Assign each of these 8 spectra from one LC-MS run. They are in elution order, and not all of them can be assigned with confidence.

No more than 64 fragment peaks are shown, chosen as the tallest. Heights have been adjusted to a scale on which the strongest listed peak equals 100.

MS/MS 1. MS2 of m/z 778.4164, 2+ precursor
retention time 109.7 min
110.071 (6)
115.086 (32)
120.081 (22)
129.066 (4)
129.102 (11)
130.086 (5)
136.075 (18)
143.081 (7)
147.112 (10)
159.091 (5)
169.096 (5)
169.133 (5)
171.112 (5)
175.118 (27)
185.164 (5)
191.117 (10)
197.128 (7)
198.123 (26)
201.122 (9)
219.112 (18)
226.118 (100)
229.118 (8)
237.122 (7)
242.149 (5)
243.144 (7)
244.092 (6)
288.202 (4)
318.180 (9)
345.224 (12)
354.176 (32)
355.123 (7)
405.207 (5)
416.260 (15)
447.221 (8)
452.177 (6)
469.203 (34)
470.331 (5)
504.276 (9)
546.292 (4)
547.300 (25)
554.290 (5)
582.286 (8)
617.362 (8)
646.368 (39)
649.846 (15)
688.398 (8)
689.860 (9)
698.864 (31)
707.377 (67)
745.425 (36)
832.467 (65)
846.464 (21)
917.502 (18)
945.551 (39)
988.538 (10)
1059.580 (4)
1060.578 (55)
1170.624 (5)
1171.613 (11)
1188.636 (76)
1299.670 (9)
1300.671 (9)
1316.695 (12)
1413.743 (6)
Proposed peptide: AAPQQDLSVVMAGIR
Match probability: 99%
Theoretical neutral mass: 1554.8188 Da
Cleavages seen: 12 of 14
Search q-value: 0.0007
Measured neutral mass: 1554.818 Da
Cleavage: one end was not made by the enzyme
Order taken from the database: S8-V9
Labelled peaks:
- y_1 +R, 175.12
- y_2 +I, 288.20
- y_3 +G, 345.22
- y_4 +A, 416.26
- y_5 +M, 547.30
- y_6 +V, 646.37
- y_8 +SV, 832.47
- y_9 +L, 945.55
- y_10 +D, 1060.58
- y_11 +Q, 1188.64
- y_12 +Q, 1316.70
- y_13 +P, 1413.74
- y_13(2+), 707.38
- b_2 +AA, 143.08
- y_11-H2O, 1170.62
- y_11-NH3, 1171.61
- y_12-NH3, 1299.67
- y_12-H2O(2+), 649.85
- y_13-NH3(2+), 698.86
- a_2, 115.09
- int. AG, 129.07
- int. AP, 169.10
- int. GI, 171.11
- int. PQ-CO, 198.12
- int. LS, 201.12
- int. PQ, 226.12
- int. DL, 229.12
- int. AGI, 242.15
- int. QD, 244.09
- int. PQQ, 354.18
- int. PQQD, 469.20
- int. PQQDL, 582.29
- y_12-NH3 M+1, 1300.67

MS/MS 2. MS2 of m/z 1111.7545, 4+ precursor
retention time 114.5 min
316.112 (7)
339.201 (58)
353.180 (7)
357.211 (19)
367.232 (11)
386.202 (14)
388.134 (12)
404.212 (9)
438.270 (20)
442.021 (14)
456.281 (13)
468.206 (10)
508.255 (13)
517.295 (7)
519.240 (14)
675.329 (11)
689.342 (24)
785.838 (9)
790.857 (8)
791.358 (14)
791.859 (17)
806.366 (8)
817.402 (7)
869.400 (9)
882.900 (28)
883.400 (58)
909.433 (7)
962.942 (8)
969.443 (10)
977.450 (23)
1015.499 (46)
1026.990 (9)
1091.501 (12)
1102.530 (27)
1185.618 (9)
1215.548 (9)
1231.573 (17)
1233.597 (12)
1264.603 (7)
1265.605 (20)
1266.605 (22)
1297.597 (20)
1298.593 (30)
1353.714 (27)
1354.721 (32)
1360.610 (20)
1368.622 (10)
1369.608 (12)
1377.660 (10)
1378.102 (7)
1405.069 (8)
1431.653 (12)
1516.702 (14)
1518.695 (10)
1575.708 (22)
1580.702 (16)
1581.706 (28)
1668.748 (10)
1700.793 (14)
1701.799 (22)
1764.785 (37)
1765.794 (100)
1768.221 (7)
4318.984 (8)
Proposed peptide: QLQEDVGRPEELTEEAEVEEEEEGLGSAEESPTQGDIEQK picked at isotope +1
Match probability: 90%
Theoretical neutral mass: 4441.9892 Da
Cleavages seen: 16 of 39
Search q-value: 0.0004
Measured neutral mass: 4442.989 Da (M+1 peak)
Order taken from the database: Q1-E11, L12-E17, E20-G24, P32-T33, G35-D36, E38-K40
Labelled peaks:
- y_3 +EQK, 404.21
- y_4 +I, 517.30
- y_6 +GD, 689.34
- y_7 +Q, 817.40
- y_9 +PT, 1015.50
- y_9(2+), 508.26
- y_10 +S, 1102.53
- y_11 +E, 1231.57
- y_12 +E, 1360.61
- y_13 +A, 1431.65
- y_14 +S, 1518.70
- y_15 +G, 1575.71
- y_29(2+), 1581.71
- b_17(2+), 977.45
- b_18(2+) +V, 1026.99
- b_19(2+) +E, 1091.50
- b_24(2+), 1378.10
- y_3-H2O, 386.20
- b_3-NH3, 353.18
- b_8-NH3, 909.43
- b_12-NH3, 1377.66
- int. EEG, 316.11
- int. EEE, 388.13

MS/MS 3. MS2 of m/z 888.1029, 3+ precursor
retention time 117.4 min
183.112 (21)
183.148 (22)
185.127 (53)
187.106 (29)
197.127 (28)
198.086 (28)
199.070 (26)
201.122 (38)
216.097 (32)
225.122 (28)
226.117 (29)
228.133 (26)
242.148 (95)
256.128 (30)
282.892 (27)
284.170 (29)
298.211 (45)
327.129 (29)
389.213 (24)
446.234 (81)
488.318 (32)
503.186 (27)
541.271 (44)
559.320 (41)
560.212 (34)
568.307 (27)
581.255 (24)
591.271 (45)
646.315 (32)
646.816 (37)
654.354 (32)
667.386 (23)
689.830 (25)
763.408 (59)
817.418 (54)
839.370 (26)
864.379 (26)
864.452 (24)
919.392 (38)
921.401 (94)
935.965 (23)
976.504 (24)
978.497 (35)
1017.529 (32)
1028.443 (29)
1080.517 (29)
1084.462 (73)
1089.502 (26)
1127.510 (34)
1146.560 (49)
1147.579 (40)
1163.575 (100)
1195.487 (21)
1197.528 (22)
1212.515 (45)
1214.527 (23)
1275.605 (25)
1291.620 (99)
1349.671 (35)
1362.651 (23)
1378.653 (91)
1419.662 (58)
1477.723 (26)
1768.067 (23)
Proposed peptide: LQQSELSLDDLGSEESLYIQEHK picked at isotope +1
Match probability: 90%
Theoretical neutral mass: 2660.2817 Da
Cleavages seen: 10 of 22
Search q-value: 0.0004
Measured neutral mass: 2661.287 Da (M+1 peak)
Order taken from the database: L1-Q2, Q3-L11, S16-L17, Q20-E21, H22-K23
Labelled peaks:
- y_2 +HK, 284.17
- y_4 +QE, 541.27
- y_5 +I, 654.35
- y_6 +Y, 817.42
- y_8 +SL, 1017.53
- y_9 +E, 1146.56
- y_10 +E, 1275.61
- y_11 +S, 1362.65
- y_12 +G, 1419.66
- b_2 +LQ, 242.15
- b_2-NH3, 225.12

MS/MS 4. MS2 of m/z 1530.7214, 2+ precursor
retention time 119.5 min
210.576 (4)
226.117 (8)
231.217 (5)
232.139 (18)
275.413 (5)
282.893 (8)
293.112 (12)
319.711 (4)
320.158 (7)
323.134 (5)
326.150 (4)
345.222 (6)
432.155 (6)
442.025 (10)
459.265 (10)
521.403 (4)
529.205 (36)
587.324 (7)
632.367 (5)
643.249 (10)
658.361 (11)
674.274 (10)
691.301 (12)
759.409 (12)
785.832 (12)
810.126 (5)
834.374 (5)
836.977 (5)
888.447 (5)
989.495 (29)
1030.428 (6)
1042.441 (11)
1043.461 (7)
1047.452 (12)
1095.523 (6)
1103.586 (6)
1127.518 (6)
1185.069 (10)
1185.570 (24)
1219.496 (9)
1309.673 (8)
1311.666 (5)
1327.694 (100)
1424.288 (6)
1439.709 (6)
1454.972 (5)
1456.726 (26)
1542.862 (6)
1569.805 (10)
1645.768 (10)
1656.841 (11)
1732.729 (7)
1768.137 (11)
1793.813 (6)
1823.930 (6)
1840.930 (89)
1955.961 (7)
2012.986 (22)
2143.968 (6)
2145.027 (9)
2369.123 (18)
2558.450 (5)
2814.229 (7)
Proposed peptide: GVYEQNPQMGDPSSLEPQITETAQNIGR picked at isotope +1
Match probability: 99%
Theoretical neutral mass: 3058.4302 Da
Cleavages seen: 17 of 27
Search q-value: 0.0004
Measured neutral mass: 3059.428 Da (M+1 peak)
Order taken from the database: G1-Y3, E4-N6, P7-M9, P12-S13, P17-I19, G27-R28
Labelled peaks:
- y_2 +GR, 232.14
- y_3 +I, 345.22
- y_4 +N, 459.27
- y_5 +Q, 587.32
- y_6 +A, 658.36
- y_7 +T, 759.41
- y_8 +E, 888.45
- y_9 +T, 989.50
- y_12 +PQI, 1327.69
- y_13 +E, 1456.73
- y_14 +L, 1569.81
- y_15 +S, 1656.84
- y_17 +PS, 1840.93
- y_18 +D, 1955.96
- y_19 +G, 2012.99
- y_22 +PQM, 2369.12
- y_22(2+), 1185.07
- b_3 +GVY, 320.16
- b_6 +EQN, 691.30
- b_9 +PQM, 1047.45
- b_11 +GD, 1219.50
- b_16, 1732.73
- y_12-H2O, 1309.67
- y_13-NH3, 1439.71
- b_6-NH3, 674.27
- b_9-NH3, 1030.43
- int. PQ, 226.12
- int. YE, 293.11
- int. QMGD, 432.16
- int. PQMGD, 529.21
- y_22(2+) M+1, 1185.57

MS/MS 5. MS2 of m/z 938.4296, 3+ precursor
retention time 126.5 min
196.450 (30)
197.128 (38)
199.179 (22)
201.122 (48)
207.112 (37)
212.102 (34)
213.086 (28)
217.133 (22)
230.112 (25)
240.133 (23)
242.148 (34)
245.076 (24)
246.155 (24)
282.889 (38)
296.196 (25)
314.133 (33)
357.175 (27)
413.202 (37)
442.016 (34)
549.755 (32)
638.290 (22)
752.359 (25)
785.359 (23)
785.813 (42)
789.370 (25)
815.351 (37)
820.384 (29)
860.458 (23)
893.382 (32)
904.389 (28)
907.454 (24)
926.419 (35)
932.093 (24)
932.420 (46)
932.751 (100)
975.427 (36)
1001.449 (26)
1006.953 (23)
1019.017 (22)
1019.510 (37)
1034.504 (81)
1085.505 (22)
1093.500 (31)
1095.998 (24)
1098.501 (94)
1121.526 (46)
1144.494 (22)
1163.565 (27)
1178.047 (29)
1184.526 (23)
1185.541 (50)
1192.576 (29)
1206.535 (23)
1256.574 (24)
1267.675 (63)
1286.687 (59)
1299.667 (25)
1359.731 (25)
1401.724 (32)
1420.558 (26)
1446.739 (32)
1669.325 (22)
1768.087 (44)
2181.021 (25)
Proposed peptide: SFSSQSAIVGSRMSMASPSVGSMFM[Oxidation]AR picked at isotope +1
Match probability: 35%
Not ruled out: SFSSQSAIVGSRMSMASPSVGSM[Oxidation]FMAR picked at isotope +1 (prob. 35%); SFSSQ[Deamidated]SAIVGSRMSMASPSVGSM[Oxidation]FMAR (prob. 20%)
Measured neutral mass: 2812.267 Da (M+1 peak)
Labelled peaks, assuming the first:
- y_2 +AR, 246.16
- y_7, 815.35
- y_9 +SV, 1001.45
- y_10 +P, 1098.50
- y_10(2+), 549.76
- y_11 +S, 1185.54
- y_12 +A, 1256.57
- b_9, 907.45
- y_10-CH4SO, 1034.50
- y_12-CH4SO, 1192.58
- a_2, 207.11
- precursor-H2O(3+), 932.09
- precursor-NH3(3+), 932.42
- precursor-NH3(3+) M+1, 932.75

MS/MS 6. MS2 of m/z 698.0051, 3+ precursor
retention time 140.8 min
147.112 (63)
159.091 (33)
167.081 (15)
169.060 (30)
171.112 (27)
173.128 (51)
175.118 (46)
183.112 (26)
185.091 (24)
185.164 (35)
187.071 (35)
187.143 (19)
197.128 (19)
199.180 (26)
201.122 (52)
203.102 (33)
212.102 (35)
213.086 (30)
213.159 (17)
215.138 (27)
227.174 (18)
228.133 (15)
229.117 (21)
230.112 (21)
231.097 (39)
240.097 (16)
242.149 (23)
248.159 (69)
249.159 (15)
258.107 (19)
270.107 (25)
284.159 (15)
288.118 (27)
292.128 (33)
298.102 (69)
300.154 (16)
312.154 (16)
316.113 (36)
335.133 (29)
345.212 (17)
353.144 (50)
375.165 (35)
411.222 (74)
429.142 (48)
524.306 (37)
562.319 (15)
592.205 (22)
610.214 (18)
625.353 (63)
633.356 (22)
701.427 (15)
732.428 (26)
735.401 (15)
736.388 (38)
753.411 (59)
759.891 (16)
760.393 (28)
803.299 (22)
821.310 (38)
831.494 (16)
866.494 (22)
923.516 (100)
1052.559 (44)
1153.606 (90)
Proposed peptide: EGEMYQTVTEGLQTLYTK picked at isotope +1
Match probability: 99%
Theoretical neutral mass: 2089.9878 Da
Cleavages seen: 13 of 17
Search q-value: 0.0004
Measured neutral mass: 2090.993 Da (M+1 peak)
Order taken from the database: E1-G2, M4-Y5, Q6-V8
Labelled peaks:
- y_1 +K, 147.11
- y_2 +T, 248.16
- y_3 +Y, 411.22
- y_4 +L, 524.31
- y_5 +T, 625.35
- y_6 +Q, 753.41
- y_7 +L, 866.49
- y_8 +G, 923.52
- y_9 +E, 1052.56
- y_10 +T, 1153.61
- b_2 +EG, 187.07
- b_3 +E, 316.11
- b_5 +MY, 610.21
- y_6-H2O, 735.40
- y_6-NH3, 736.39
- b_2-H2O, 169.06
- b_3-H2O, 298.10
- b_4-H2O, 429.14
- b_5-H2O, 592.21
- b_7-H2O, 821.31
- a_3, 288.12
- int. GL, 171.11
- int. TV-CO, 173.13
- int. TV-H2O, 183.11
- int. TL-CO, 187.14
- int. TL-H2O, 197.13
- int. TV, 201.12
- int. TE-CO, 203.10
- int. QT-H2O, 212.10
- int. TE-H2O, 213.09
- int. TL, 215.14
- int. QT, 230.11
- int. TE, 231.10
- int. LQ, 242.15
- int. YQ, 292.13
- int. EGL, 300.15

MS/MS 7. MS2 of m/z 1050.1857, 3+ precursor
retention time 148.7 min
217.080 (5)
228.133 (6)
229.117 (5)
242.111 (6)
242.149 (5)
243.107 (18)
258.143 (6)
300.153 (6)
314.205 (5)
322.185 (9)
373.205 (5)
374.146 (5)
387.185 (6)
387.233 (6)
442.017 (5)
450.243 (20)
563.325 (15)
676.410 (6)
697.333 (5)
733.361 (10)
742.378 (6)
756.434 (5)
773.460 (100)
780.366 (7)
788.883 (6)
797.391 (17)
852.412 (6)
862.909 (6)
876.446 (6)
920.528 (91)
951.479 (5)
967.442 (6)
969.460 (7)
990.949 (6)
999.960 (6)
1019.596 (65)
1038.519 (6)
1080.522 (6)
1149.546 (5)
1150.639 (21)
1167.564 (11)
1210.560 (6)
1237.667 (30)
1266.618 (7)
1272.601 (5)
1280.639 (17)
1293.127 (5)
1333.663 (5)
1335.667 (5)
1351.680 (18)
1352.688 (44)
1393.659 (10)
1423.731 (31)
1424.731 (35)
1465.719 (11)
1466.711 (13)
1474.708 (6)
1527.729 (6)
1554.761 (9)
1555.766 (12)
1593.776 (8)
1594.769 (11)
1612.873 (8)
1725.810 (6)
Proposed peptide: TVGELNSLHSELANQMADSMVFPLIQFR picked at isotope +1
Match probability: 70%
Measured neutral mass: 3147.535 Da (M+1 peak)
Labelled peaks:
- y_2 +FR, 322.19
- y_3 +Q, 450.24
- y_4 +I, 563.33
- y_5 +L, 676.41
- y_6 +P, 773.46
- y_6(2+), 387.23
- y_7 +F, 920.53
- y_8 +V, 1019.60
- y_9 +M, 1150.64
- y_10 +S, 1237.67
- y_11 +D, 1352.69
- y_12 +A, 1423.73
- y_13 +M, 1554.76
- b_3 +TVG, 258.14
- b_4 +E, 387.19
- b_9, 951.48
- b_10 +S, 1038.52
- b_11 +E, 1167.56
- b_12 +L, 1280.64
- b_13 +A, 1351.68
- b_14 +N, 1465.72
- b_14(2+), 733.36
- b_15 +Q, 1593.78
- b_15(2+), 797.39
- b_16(2+) +M, 862.91
- y_6-NH3, 756.43
- y_11-NH3, 1335.67
- b_11-H2O, 1149.55
- b_13-H2O, 1333.66
- b_15-NH3(2+), 788.88
- b_19-NH3(2+), 990.95
- int. SE, 217.08
- int. LN, 228.13
- int. IQ, 242.15
- int. NQ, 243.11
- int. GEL, 300.15
- int. NQM, 374.15
- y_12 M+1, 1424.73
- b_14 M+1, 1466.71
- y_13 M+1, 1555.77
- b_15 M+1, 1594.77

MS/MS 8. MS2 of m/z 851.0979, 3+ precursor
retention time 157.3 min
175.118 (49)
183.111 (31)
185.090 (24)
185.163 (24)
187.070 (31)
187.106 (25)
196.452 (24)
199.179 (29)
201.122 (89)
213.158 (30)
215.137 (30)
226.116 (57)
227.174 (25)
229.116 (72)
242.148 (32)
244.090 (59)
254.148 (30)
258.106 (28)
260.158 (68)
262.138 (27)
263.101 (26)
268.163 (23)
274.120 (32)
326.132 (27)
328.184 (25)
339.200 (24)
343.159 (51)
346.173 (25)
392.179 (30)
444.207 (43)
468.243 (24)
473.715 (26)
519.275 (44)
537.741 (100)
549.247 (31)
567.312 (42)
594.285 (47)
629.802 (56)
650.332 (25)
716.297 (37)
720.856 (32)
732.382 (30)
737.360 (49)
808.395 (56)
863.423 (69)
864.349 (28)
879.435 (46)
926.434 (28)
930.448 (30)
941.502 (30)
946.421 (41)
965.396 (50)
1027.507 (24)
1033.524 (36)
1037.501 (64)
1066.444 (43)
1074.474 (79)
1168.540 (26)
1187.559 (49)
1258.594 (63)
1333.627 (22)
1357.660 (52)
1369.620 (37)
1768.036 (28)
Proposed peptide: ADERPTFEQLAVTVQDVLYDLQ picked at isotope +1
Match probability: 90%
Theoretical neutral mass: 2549.2649 Da
Cleavages seen: 7 of 21
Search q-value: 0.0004
Measured neutral mass: 2550.272 Da (M+1 peak)
Order taken from the database: A1-D2, E3-E8, T13-D20, L21-Q22
Labelled peaks:
- y_2 +LQ, 260.16
- b_2 +AD, 187.07
- b_8, 946.42
- b_8(2+), 473.72
- b_9 +Q, 1074.47
- b_9(2+), 537.74
- b_10 +L, 1187.56
- b_10(2+), 594.29
- b_11 +A, 1258.59
- b_11(2+), 629.80
- b_12 +V, 1357.66
- y_2-H2O, 242.15
- y_6-H2O, 732.38
- b_13-H2O(2+), 720.86
- int. DVL, 328.18
- int. VQD, 343.16
- int. PTF, 346.17
- int. LYD, 392.18
- int. TVQD, 444.21

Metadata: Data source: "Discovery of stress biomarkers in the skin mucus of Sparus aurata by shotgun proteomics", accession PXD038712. The sample was obtained from Sparus aurata. Conditions of this sample: material: skin mucus; treatment: hypoxia. Proteolytic enzyme: trypsin. Instrument | Q Exactive.